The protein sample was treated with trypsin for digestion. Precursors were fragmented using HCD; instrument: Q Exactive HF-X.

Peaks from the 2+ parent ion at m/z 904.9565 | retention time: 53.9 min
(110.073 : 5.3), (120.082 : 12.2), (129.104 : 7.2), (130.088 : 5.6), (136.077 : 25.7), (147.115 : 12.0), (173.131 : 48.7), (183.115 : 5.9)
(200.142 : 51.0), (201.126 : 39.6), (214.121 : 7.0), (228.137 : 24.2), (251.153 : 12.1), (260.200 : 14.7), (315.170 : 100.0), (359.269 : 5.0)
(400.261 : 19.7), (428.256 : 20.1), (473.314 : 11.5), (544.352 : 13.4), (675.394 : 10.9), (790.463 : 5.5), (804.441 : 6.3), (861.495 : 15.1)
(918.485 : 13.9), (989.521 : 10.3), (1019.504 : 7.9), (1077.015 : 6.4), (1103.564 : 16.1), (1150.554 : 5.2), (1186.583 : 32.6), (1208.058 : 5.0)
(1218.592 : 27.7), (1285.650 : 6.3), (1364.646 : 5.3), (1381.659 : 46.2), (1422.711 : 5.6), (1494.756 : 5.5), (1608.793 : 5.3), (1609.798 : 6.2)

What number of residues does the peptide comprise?
Its length is 16 residues.

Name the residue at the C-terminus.
Lysine, written K.

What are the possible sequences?
* TVNIYDNANEMANVLK, 99%

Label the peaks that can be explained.
y1 147.115, y2 260.200, y3 359.269, y4 473.314, y5 544.352, y6 675.394, y7 804.441, y8 918.485, y9 989.521, y10 1103.564, y11 1218.592, y12 1381.659, y13 1494.756, y14 1608.793, b2 201.126, b3 315.170, b4 428.256, y1-H2O 129.104, y1-NH3 130.088, b2-H2O 183.115, a2 173.131, a4 400.261, internal NI-CO 200.142, internal VN 214.121, internal NI 228.137, imm(Y) 136.077, y14 iso1 1609.798

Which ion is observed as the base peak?
The peak at m/z 315.170 belongs to b3, i.e. the first 3 residues (TVN), charge 1+.

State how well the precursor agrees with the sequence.
Theoretical m/z 904.9460; mass error +11.6 ppm.

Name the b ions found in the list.
b2, b3 and b4.